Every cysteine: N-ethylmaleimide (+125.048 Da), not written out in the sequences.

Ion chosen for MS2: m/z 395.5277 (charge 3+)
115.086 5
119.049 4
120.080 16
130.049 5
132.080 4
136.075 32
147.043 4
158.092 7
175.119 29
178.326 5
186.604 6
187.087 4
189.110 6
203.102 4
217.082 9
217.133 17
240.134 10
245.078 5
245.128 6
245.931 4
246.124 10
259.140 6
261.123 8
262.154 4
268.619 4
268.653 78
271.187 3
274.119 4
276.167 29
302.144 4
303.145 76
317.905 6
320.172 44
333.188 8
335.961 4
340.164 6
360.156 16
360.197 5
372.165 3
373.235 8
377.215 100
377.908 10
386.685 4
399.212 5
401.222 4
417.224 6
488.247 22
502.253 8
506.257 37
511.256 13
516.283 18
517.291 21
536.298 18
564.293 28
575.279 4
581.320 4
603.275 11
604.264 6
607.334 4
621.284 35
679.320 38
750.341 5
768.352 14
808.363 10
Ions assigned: 120.080 -> immonium F | 136.075 -> immonium Y | 158.092 -> y1-17 | 175.119 -> y1 | 189.110 -> y3^2 | 203.102 -> internal TT | 217.082 -> internal DE-28 | 217.133 -> internal PF-28 | 245.078 -> internal DE | 245.128 -> internal PF | 259.140 -> y2-17 | 276.167 -> y2 | 302.144 -> y5-18^2 | 303.145 -> b2-17 | 320.172 -> b2 | 340.164 -> b5^2 | 360.156 -> internal PFD | 377.215 -> y3 | 399.212 -> b3-18 | 417.224 -> b3 | 488.247 -> y4-18 | 502.253 -> y8-18^2 | 506.257 -> y4 | 511.256 -> y8^2 | 536.298 -> a4 | 564.293 -> b4 | 603.275 -> y5-18 | 621.284 -> y5 | 679.320 -> b5 | 750.341 -> y6-18 | 768.352 -> y6 | 808.363 -> b6
Leading candidate: YRPFDETTR
Posterior probability: 99%
Explained intensity: 71%; Cleavages seen: 8 of 8; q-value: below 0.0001; Measured neutral mass: 1183.561 Da; Order taken from the database: none

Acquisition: Species in the dataset: Yarrowia lipolytica and Rhodotorula toruloides. Recorded for this sample: strain: IFO0880; material: cells; method: label-free data-dependent acquisition, Orbitrap Fusion Lumos. The enzyme used for digestion was trypsin. Fragmentation mode: HCD.